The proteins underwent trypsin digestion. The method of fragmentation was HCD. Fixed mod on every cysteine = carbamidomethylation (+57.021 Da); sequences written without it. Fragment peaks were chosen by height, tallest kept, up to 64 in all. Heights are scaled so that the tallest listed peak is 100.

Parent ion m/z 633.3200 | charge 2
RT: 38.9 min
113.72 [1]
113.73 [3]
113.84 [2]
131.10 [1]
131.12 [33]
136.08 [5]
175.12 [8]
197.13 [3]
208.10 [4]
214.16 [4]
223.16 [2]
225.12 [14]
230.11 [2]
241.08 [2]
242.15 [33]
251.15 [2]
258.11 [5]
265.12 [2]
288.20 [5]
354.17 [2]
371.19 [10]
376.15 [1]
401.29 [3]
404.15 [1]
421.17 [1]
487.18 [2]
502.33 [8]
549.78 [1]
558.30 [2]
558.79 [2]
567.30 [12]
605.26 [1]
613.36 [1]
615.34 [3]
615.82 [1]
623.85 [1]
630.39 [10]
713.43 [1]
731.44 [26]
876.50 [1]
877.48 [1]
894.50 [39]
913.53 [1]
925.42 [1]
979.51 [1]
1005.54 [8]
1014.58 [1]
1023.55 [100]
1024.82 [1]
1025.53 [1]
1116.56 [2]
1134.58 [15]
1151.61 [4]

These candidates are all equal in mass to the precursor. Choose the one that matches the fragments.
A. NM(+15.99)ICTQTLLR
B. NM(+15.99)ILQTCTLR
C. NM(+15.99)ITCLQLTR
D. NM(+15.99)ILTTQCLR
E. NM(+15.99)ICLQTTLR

A. The b and y ions that match come to 6 for A, 3 for B, 3 for C, 3 for D and 4 for E.

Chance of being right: 99%
Peaks accounted for: 175.12 is y1 +R | 288.20 is y2 +L | 401.29 is y3 +L | 502.33 is y4 +T | 630.39 is y5 +Q | 731.44 is y6 +T | 613.36 is y5-NH3 | 713.43 is y6-H2O | 567.30 is y9-H2O^2+